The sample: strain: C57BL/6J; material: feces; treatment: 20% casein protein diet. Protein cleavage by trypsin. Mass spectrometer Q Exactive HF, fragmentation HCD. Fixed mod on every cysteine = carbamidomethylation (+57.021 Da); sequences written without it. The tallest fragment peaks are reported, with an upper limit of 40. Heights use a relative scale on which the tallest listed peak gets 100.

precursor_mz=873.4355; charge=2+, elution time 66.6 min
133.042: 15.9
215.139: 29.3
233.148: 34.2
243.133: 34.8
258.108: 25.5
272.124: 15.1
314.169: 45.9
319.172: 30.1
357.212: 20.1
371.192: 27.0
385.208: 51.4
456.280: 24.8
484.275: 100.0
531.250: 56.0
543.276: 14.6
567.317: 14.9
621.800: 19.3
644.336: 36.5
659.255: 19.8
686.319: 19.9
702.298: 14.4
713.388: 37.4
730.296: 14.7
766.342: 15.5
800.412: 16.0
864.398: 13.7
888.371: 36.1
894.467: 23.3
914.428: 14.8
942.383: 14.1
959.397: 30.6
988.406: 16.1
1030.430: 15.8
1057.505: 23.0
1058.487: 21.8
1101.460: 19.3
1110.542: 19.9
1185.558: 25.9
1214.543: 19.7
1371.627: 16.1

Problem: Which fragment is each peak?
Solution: 215.139: a2, 233.148: y2, 243.133: b2, 258.108: internal EQ, 272.124: internal EAA, 314.169: b3, 357.212: y4-H2O, 371.192: internal EAAV, 385.208: b4, 456.280: a5, 484.275: b5, 543.276: y6-H2O, 567.317: b6-H2O, 713.388: b7, 800.412: b8, 1057.505: b10, 1185.558: b11, 1371.627: b13

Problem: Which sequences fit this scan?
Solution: LEAAVTQSEQQGEAALT
Estimated confidence: high, 99%

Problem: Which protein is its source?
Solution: Keratin, type II cuticular 87 (Krt87, Q6IMF0, Mus musculus), residues 351 to 367.

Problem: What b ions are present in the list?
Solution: b2, b3, b4, b5, b7, b8, b10, b11 and b13.

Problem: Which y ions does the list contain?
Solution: y2.